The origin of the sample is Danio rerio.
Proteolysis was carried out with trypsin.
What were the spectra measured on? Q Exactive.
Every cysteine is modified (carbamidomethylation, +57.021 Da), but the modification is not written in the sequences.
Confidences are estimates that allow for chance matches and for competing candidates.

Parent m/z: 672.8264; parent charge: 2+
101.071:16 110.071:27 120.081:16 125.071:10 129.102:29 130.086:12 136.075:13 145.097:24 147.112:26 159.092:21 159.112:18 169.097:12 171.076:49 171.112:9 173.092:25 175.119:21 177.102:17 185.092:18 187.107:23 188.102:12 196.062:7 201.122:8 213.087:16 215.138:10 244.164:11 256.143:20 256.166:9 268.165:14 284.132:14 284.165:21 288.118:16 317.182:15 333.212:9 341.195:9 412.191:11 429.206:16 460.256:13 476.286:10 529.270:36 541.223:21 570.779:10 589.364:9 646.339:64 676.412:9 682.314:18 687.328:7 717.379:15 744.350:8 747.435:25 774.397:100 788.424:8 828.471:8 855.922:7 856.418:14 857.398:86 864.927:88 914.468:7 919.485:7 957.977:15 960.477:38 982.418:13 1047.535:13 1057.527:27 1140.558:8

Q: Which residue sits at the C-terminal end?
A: Lysine [K].

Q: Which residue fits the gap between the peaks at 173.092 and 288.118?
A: Here the gap is 115.026, a match for aspartate (D) with its residue mass of 115.027.

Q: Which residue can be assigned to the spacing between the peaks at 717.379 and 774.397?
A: Subtraction gives 57.018, which matches the residue mass of glycine (G) (57.021).

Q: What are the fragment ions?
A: {"129.102": "y1-H2O", "130.086": "y1-NH3", "145.097": "a2", "147.112": "y1", "159.092": "Imm-W", "173.092": "b2", "288.118": "b3", "333.212": "y3", "529.270": "y10^2", "646.339": "y6", "717.379": "y7", "774.397": "y8", "960.477": "y9", "1057.527": "y10"}

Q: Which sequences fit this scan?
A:
1) TADPWGAPSESVK - high

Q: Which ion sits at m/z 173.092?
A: m/z 173.092 is labelled b2, which refers to the first 2 residues (TA), charge 1+.

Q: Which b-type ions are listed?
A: b2 and b3.

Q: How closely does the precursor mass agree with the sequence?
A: Calculated m/z 672.8251 implies an error of +1.9 ppm.